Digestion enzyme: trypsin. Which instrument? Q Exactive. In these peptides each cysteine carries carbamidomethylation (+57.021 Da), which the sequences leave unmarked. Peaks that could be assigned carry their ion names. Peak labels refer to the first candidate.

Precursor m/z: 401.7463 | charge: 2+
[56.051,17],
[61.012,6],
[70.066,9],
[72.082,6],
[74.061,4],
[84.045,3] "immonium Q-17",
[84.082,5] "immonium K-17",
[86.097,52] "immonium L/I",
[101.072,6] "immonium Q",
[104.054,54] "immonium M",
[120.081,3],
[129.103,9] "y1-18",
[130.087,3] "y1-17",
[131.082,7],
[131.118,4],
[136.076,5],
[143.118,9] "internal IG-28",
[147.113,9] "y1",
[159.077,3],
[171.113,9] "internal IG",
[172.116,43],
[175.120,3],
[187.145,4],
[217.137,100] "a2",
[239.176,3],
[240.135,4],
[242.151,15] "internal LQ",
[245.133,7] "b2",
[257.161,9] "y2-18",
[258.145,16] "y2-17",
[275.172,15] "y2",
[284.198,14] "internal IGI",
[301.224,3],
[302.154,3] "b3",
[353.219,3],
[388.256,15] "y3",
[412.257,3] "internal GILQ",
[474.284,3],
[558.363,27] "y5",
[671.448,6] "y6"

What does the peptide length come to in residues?
7 residues in total.

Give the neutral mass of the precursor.
801.478 Da. Working: subtract the proton mass 1.00728 from the m/z, then multiply by 2.

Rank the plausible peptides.
MIGILQK
Assignment confidence: 99%
Also possible: none found

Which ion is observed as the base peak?
The ion observed at m/z 217.137 is a2. It represents the first 2 residues (MI), charge 1+, minus CO.

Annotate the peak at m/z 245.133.
The ion observed at m/z 245.133 is b2. It represents the first 2 residues (MI), charge 1+.

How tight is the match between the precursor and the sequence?
The deviation from the calculated m/z of 401.7464 is -0.2 ppm.

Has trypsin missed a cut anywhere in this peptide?
Missed cleavages: none.